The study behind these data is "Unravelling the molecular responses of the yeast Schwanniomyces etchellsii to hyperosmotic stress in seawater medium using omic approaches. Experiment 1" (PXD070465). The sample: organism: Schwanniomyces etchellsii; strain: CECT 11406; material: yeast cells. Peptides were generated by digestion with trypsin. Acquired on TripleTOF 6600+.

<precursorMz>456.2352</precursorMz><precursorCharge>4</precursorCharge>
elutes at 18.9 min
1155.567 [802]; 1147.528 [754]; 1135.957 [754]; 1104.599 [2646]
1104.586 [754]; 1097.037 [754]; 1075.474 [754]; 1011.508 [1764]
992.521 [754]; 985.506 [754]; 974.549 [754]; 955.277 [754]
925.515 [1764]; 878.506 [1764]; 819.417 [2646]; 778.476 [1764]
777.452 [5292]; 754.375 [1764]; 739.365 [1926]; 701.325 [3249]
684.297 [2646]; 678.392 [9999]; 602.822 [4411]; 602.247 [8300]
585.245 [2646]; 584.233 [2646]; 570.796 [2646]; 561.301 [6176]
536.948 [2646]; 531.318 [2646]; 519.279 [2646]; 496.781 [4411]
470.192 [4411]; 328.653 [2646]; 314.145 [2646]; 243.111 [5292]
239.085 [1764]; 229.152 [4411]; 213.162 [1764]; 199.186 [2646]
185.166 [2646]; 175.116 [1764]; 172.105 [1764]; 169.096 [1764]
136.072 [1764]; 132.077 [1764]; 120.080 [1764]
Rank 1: NQASSNVENTVFDIKR
Posterior probability: 90%
Modifications: none
Calculated mass: 1820.9017 Da
Bonds covered: 10 of 15
Measured neutral mass: 1820.912 Da
Annotation: imm F at 120.080; y1 at 175.116; b2 at 243.111; b3 at 314.145; b5-H2O at 470.192; y8 2+ at 496.781; y4 at 531.318; y9 2+ at 561.301; b6-H2O at 584.233; b6 at 602.247; y5 at 678.392; b7-NH3 at 684.297; b7 at 701.325; y6 at 777.452; y7 at 878.506; y8-H2O at 974.549; y9-NH3 at 1104.586